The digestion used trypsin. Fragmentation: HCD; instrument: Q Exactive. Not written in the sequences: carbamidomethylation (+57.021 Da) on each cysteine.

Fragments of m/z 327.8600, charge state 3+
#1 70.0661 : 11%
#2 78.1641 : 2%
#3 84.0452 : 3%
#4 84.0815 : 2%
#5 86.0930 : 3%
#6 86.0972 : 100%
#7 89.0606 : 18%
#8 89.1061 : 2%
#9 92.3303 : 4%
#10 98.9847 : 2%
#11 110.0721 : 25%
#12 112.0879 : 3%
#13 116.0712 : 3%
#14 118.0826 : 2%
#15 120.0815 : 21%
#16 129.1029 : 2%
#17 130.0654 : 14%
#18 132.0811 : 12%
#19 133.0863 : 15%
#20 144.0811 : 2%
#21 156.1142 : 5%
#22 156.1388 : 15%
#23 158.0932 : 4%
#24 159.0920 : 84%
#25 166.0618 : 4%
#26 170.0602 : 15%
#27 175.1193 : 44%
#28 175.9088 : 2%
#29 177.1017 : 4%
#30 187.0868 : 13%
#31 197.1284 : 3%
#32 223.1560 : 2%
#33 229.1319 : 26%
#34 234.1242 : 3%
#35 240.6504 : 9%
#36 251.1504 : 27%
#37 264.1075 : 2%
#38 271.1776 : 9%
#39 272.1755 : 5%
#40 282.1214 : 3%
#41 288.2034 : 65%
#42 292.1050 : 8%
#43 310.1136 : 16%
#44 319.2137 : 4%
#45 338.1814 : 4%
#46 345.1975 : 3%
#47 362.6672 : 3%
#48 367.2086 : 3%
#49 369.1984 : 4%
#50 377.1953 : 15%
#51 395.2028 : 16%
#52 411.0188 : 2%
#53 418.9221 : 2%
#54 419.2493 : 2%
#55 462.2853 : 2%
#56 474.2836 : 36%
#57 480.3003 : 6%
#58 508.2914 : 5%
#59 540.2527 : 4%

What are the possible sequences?
* LHSGLWLR | 99%

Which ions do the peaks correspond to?
86.0972	immonium L/I
159.0920	immonium W
288.2034	y2
175.1193	y1
474.2836	y3
251.1504	b2
229.1319	y3-NH3 2+
110.0721	immonium H
395.2028	b4
377.1953	b4-H2O
271.1776	y2-NH3
508.2914	b5
158.0932	y1-NH3
338.1814	b3
367.2086	a4
282.1214	internal-HSG
112.0879	immonium R-NH3
264.1075	internal-HSG-H2O
223.1560	a2

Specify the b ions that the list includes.
b2, b3, b4 and b5.

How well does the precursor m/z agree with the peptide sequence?
The theoretical value, m/z 327.8591, yields a relative error of +2.6 ppm.

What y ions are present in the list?
y1, y2 and y3.